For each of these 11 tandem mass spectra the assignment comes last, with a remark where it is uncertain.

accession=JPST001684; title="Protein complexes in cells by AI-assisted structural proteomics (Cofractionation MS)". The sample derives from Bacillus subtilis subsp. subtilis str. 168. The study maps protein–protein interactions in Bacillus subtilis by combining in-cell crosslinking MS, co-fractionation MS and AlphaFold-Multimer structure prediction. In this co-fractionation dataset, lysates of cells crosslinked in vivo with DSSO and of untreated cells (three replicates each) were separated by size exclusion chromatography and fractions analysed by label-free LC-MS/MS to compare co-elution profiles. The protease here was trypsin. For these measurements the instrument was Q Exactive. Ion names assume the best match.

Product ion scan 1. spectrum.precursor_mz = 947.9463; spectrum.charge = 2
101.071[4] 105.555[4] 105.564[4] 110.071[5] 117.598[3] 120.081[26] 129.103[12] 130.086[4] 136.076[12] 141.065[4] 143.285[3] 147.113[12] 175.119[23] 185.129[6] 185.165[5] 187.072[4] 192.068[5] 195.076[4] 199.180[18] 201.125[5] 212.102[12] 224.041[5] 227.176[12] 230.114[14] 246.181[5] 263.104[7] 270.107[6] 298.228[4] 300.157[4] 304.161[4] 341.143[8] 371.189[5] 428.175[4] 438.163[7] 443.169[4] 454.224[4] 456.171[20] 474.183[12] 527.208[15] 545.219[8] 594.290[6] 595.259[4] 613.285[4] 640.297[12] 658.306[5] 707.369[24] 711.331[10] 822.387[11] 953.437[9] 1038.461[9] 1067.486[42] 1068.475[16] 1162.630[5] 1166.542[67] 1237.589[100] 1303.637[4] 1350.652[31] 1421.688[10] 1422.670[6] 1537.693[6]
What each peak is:
- 1237.59: y10
- 1166.54: y9
- 1067.49: y8
- 1350.65: y11
- 120.08: imm. F
- 707.37: y5
- 175.12: y1
- 456.17: b5-H2O
- 527.21: b6-H2O
- 230.11: b3
- 640.30: b7-H2O
- 474.18: b5
- 212.10: b3-H2O
- 822.39: y6
- 1421.69: y12
- 711.33: b8-H2O
- 953.44: y7
- 341.14: b4-H2O
- 545.22: b6
- 185.13: internal-AL
- 594.29: y4
- 371.19: internal-DALA
- 658.31: b7
- 304.16: y2
- 187.07: internal-DA
- 300.16: internal-DAL
- 101.07: a2
Best candidate: AGTEDALAVNMDLE(+14.02)FER
Reliability: 80%
Lower-ranked matches: AGTEDALAVNMDLEFE(+14.02)R, 5%
Positional isomers that this scan does not fully resolve.

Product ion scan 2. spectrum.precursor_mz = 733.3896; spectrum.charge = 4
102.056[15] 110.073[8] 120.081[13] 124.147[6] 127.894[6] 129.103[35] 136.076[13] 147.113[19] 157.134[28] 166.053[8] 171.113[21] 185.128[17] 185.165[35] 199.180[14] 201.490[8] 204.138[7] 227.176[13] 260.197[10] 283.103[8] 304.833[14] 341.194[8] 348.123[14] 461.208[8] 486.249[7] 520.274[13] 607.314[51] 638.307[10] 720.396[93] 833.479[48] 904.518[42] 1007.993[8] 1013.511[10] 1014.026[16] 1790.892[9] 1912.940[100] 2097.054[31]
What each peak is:
- 1912.94: b16
- 720.40: y6
- 607.31: y5
- 833.48: y7
- 904.52: y8
- 185.17: a2
- 129.10: y1-H2O
- 2097.05: b18
- 157.13: internal-LA-CO
- 171.11: internal-GL
- 147.11: y1
- 185.13: internal-LA
- 102.06: imm. E
- 199.18: internal-IL-CO
- 348.12: internal-SEM
- 520.27: y4
- 120.08: imm. F
- 227.18: internal-IL
- 260.20: y2
- 638.31: b16 3+
- 1013.51: b17 2+
- 461.21: internal-LSEM
- 110.07: imm. H
Best candidate: VIKTEEERFHETLNEGLAILSEMIK as its M+1 isotope
Reliability: 90%
Lower-ranked matches: none

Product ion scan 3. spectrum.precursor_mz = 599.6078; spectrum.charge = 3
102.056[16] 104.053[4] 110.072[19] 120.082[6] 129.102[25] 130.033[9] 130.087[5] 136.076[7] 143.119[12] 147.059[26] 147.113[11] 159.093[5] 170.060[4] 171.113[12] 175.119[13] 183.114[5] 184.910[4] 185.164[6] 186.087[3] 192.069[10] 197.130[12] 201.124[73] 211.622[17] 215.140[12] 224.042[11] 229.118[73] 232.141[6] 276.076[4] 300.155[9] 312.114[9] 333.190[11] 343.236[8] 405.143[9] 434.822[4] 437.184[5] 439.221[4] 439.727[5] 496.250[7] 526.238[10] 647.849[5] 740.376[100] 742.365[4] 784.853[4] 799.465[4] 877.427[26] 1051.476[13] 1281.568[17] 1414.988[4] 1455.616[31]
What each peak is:
- 740.38: y6
- 201.12: a2
- 229.12: b2
- 1455.62: y11
- 877.43: y7
- 110.07: imm. H
- 1281.57: y10
- 102.06: imm. E
- 1051.48: y8
- 175.12: y1
- 333.19: y3
- 526.24: y8 2+
- 405.14: internal-C[+71.0371]SE[+14.0157]
- 312.11: internal-C[+71.0371]H
- 136.08: imm. Y
- 496.25: y4
- 120.08: imm. F
- 232.14: y2
- 439.73: y7 2+ isotope
- 439.22: y7 2+
- 784.85: y12 2+
Best candidate: VEIC[+71.0371]SE[+14.0157]C[+71.0371]HPFYTGR
Reliability: 40%
Lower-ranked matches: none of these, 60%

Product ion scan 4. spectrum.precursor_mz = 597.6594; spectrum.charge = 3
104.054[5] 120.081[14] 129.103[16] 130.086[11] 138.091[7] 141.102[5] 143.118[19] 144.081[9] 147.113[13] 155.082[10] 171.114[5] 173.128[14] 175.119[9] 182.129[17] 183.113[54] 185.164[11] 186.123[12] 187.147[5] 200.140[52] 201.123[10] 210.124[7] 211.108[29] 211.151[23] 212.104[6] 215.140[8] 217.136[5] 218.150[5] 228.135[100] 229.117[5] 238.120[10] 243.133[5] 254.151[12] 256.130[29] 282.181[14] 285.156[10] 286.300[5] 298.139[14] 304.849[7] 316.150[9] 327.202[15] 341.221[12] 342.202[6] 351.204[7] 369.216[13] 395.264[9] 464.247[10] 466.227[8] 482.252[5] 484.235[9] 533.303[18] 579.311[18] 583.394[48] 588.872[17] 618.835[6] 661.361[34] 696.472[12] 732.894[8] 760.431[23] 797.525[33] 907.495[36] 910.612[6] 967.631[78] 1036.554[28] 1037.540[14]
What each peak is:
- 228.14: b2
- 200.14: a2
- 907.50: y7
- 661.36: y5
- 211.11: b2-NH3
- 1036.55: y8
- 760.43: y6
- 533.30: y4
- 129.10: y1-H2O
- 327.20: b3
- 120.08: imm. F
- 298.14: internal-LDS-H2O
- 147.11: y1
- 130.09: y1-NH3
- 316.15: internal-LDS
- 732.89: y12 2+
- 210.12: b2-H2O
- 618.84: y10 2+
Best candidate: LNVLDSIEFVQSE(+14.02)RK
Reliability: 50%
Lower-ranked matches: LNVLDSIEFVQSER(+14.02)K, 40%
Positional isomers that this scan does not fully resolve.

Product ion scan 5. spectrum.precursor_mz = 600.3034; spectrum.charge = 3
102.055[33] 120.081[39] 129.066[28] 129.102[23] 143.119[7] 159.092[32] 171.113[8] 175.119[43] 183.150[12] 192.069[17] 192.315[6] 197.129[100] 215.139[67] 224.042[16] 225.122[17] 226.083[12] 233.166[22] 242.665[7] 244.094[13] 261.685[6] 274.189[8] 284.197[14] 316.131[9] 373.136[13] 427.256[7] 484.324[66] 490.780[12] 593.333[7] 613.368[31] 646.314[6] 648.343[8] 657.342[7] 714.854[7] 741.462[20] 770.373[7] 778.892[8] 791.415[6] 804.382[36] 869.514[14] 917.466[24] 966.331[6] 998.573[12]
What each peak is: no assignments
Best candidate: unknown

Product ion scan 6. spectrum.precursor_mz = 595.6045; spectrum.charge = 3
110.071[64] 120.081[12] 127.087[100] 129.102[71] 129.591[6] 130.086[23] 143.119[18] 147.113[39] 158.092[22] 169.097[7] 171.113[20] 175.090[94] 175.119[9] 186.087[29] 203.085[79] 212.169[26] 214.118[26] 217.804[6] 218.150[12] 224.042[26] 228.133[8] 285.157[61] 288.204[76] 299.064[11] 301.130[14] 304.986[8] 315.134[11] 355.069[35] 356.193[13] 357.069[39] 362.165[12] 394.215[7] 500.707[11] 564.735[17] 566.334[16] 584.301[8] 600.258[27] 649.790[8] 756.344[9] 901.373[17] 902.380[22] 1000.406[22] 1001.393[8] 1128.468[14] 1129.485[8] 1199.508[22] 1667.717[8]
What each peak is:
- 175.09: a2
- 203.09: b2
- 129.10: y1-H2O
- 110.07: imm. H
- 285.16: internal-VNA
- 147.11: y1
- 600.26: y11 2+
- 130.09: y1-NH3
- 1000.41: y8
- 1199.51: y11
- 564.74: y10 2+
- 1128.47: y10
- 356.19: internal-NAVA
- 500.71: y8 2+
- 756.34: y6
- 584.30: y4
- 649.79: y12 2+
- 228.13: internal-VAG
Best candidate: AMVNAVAGAN(+0.98)EGDHHYK
Reliability: 95%
Lower-ranked matches: none

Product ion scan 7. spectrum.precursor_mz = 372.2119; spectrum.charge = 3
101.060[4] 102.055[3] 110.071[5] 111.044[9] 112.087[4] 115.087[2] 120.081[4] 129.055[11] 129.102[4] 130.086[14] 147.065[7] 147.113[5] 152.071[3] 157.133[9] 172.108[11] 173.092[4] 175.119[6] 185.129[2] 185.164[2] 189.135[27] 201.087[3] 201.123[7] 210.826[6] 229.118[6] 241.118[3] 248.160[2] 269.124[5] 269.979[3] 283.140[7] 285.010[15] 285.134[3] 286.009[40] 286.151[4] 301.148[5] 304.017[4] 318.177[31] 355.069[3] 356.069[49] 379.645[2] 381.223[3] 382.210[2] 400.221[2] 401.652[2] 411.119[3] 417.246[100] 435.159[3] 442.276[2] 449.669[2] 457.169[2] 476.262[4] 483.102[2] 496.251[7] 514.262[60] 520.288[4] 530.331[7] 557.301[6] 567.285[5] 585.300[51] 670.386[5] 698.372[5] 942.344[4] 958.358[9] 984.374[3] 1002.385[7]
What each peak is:
- 417.25: y3
- 514.26: b4
- 585.30: b5
- 318.18: y2
- 189.14: y1
- 172.11: y1-NH3
- 157.13: internal-AI-CO
- 496.25: b4-H2O
- 530.33: y4
- 201.12: internal-ID-CO
- 229.12: internal-ID
- 557.30: a5
- 567.29: b5-H2O
- 301.15: y2-NH3
- 269.12: b2-NH3
- 112.09: imm. R-NH3
- 286.15: b2
- 102.06: a1
- 381.22: b3-H2O
- 185.13: internal-AI
- 382.21: b3-NH3
- 400.22: y3-NH3
Best candidate: ERIDAIVER(+14.02)
Reliability: 80%
Lower-ranked matches: ERIDAIVE(+14.02)R, 10%
Positional isomers that this scan does not fully resolve.

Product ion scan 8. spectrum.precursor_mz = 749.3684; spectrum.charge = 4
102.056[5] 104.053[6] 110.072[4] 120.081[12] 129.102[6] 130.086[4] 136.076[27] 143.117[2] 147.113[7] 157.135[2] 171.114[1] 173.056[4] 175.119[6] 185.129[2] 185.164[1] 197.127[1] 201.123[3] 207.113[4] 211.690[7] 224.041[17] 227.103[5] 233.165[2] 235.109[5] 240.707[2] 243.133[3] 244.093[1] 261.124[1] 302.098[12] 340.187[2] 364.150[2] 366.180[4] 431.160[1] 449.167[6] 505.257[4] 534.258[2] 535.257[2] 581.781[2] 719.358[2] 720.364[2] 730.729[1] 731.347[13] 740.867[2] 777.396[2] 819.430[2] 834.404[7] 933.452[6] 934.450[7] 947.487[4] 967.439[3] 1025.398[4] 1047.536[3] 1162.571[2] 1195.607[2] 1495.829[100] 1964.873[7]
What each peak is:
- 120.08: imm. F
- 834.40: y8
- 147.11: y1
- 129.10: y1-H2O
- 104.05: imm. M
- 102.06: imm. E
- 366.18: b6-H2O 2+
- 947.49: y9
- 130.09: y1-NH3
- 967.44: b19 2+
- 1162.57: b10
- 581.78: b10 2+
Best candidate: KRGEFMNEAVPAGEGAM(+15.99)AAILGMDAEALK as its M+1 isotope
Reliability: 55%
Lower-ranked matches: none of these, 45%

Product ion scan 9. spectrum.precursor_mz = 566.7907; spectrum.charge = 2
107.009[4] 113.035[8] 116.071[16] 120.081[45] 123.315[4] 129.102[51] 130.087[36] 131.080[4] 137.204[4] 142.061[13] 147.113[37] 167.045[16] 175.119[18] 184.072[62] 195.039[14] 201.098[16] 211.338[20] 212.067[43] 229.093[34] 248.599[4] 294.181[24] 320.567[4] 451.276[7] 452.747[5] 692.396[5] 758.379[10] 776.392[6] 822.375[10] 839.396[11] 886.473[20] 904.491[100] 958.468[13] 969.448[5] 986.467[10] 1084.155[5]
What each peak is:
- 904.49: y7
- 129.10: y1-H2O
- 120.08: imm. F
- 212.07: b2-NH3
- 147.11: y1
- 130.09: y1-NH3
- 229.09: b2
- 294.18: y2
- 886.47: y7-H2O
- 201.10: a2
- 958.47: a8
- 839.40: b7
- 758.38: internal-PDRVE(+14.02)F
- 986.47: b8
- 822.38: b7-NH3
- 452.75: y7 2+
- 969.45: b8-NH3
Best candidate: NNPDRVE(+14.02)FK
Reliability: 45%
Lower-ranked matches: NNPDR(+14.02)VEFK, 35%; none of these, 20%
Positional isomers that this scan does not fully resolve.

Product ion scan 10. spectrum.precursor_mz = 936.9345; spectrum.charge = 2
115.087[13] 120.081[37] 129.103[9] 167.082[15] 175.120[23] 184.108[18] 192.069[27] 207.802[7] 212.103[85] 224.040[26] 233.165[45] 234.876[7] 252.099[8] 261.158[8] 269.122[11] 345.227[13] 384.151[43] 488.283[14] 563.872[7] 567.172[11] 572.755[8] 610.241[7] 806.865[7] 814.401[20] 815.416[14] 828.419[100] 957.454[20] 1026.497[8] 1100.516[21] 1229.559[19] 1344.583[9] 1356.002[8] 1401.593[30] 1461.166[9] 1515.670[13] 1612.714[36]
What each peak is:
- 828.42: y7
- 212.10: internal-PN
- 233.17: a2
- 384.15: internal-PNGD
- 120.08: imm. F
- 1612.71: y14
- 1401.59: y12
- 175.12: y1
- 1100.52: y9
- 957.45: y8
- 1229.56: y10
- 184.11: internal-PN-CO
- 488.28: y4
- 345.23: y3
- 1515.67: y13
- 269.12: internal-PNG
- 1344.58: y11
- 261.16: b2
- 806.87: y14 2+
Best candidate: IFPNGDEE(+14.02)EPNEE(+14.02)GLR
Reliability: 80%
Lower-ranked matches: none of these, 20%

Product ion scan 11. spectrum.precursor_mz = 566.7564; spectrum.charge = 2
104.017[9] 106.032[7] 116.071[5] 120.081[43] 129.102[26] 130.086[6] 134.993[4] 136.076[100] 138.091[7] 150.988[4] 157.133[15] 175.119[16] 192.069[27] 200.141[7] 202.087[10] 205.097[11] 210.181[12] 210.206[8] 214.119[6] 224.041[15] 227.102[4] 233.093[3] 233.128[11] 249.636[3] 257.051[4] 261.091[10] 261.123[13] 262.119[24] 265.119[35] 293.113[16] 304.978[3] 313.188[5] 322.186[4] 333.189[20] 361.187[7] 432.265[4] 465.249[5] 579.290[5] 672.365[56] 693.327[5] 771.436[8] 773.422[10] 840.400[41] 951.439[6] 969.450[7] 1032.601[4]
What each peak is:
- 136.08: imm. Y
- 120.08: imm. F
- 840.40: y6
- 265.12: a2
- 262.12: internal-FN
- 175.12: y1
- 293.11: b2
- 969.45: y7
- 951.44: y7-H2O
- 693.33: y5
- 465.25: y3
- 579.29: y4
- 322.19: y2
Best candidate: YEFNNE(+14.02)FR
Reliability: 90%
Lower-ranked matches: none